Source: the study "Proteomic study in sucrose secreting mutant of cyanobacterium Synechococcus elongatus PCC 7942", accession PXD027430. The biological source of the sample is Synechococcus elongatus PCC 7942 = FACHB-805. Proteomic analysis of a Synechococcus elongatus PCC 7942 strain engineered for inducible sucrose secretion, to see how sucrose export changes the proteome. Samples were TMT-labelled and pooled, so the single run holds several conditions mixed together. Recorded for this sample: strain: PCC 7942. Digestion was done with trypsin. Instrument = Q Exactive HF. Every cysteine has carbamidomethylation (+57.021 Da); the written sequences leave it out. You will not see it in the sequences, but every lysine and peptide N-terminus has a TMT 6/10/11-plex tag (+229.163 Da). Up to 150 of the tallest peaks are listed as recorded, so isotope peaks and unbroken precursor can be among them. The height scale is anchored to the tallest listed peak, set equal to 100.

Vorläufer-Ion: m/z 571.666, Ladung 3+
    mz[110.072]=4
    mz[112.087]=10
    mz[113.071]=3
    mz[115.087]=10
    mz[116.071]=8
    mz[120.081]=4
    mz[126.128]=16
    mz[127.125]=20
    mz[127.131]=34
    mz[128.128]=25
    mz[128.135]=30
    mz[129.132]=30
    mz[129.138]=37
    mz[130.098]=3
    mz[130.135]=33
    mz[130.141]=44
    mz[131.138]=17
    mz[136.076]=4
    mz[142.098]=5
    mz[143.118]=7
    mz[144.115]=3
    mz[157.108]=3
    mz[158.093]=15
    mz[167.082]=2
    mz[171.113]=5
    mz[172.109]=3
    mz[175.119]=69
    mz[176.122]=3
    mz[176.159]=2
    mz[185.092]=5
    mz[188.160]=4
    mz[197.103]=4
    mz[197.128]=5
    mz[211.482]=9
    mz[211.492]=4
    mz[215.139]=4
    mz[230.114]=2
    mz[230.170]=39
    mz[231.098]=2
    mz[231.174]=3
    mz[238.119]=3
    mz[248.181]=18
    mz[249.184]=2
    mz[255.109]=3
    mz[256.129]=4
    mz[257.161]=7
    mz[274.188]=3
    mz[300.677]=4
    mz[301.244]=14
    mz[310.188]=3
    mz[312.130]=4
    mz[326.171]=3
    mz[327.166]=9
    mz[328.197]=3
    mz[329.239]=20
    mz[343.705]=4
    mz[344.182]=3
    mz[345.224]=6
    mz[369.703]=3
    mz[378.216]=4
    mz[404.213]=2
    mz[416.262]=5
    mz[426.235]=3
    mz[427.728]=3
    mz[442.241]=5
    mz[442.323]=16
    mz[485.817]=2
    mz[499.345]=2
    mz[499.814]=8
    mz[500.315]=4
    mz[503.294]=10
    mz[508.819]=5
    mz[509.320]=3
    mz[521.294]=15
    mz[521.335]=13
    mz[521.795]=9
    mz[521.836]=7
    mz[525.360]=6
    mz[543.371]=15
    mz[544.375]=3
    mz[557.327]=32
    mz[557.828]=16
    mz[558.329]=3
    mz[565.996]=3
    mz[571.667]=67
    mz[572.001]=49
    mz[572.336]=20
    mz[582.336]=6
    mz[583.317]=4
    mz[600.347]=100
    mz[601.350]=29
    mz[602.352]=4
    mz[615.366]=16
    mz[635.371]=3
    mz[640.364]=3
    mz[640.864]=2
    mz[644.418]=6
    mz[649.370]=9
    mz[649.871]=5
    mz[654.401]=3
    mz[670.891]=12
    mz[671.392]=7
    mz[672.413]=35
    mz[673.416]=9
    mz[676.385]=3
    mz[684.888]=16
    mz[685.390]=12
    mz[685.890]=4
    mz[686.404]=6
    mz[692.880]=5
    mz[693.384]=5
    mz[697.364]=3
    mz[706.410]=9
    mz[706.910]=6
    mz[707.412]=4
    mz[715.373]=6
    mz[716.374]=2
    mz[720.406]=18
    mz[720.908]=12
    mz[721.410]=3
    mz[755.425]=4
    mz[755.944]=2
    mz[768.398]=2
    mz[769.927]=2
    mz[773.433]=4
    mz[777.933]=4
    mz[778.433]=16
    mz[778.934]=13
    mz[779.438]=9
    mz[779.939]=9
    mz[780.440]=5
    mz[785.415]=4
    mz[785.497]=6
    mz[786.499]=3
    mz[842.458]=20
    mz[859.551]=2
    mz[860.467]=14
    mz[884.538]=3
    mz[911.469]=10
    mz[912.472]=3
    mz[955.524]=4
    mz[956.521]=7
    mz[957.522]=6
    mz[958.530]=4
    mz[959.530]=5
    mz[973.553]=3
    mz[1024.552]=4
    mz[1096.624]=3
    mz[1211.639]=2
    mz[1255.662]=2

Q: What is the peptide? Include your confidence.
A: VLTELGRDPSAAVR
Conf.: near certain

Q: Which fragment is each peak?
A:
112.087	immonium R-NH3
126.128	tag reporter
127.125	tag reporter
127.131	tag reporter
128.128	tag reporter
128.135	tag reporter
129.132	tag reporter
129.138	tag reporter
130.135	tag reporter
130.141	tag reporter
131.138	tag reporter
143.118	int LG-CO
157.108	y1-H2O
158.093	y1-NH3
167.082	int PS-H2O
171.113	int LG
175.119	y1
176.122	y1 13C
185.092	int PS
197.128	int LT-H2O
215.139	int LT
230.114	int SAA
230.170	intact tag
231.098	int TE
231.174	intact tag 13C
238.119	int PSA-H2O
256.129	int PSA
257.161	y2-NH3
274.188	y2
300.677	y6++
301.244	a1
326.171	int LTE-H2O
327.166	int PSAA
328.197	y3-NH3
329.239	b1
344.182	int LTE
345.224	y3
416.262	y4
426.235	int PSAAV
427.728	y8-NH3++
442.241	int LGRD
442.323	b2
499.814	b7++
500.315	b7++ 13C
503.294	y5
521.294	y10++
521.795	y10++ 13C
525.360	b3-H2O
543.371	b3
544.375	b3 13C
557.327	b8++
557.828	b8++ 13C
558.329	b8++ 13C2
565.996	parent-NH3+++
571.667	parent+++
572.001	parent+++ 13C
572.336	parent+++ 13C2
582.336	y6-H2O
583.317	y6-NH3
600.347	y6
601.350	y6 13C
602.352	y6 13C2
640.364	b10-H2O++
640.864	b10-H2O++ 13C
644.418	a4
649.370	b10++
649.871	b10++ 13C
654.401	b4-H2O
672.413	b4
673.416	b4 13C
684.888	b11++
685.390	b11++ 13C
685.890	b11++ 13C2
692.880	y13++
693.384	y13++ 13C
697.364	y7-H2O
715.373	y7
716.374	y7 13C
720.406	b12++
720.908	b12++ 13C
721.410	b12++ 13C2
785.497	b5
786.499	b5 13C
911.469	y9-NH3
912.472	y9-NH3 13C
1024.552	y10-NH3
1096.624	b8-NH3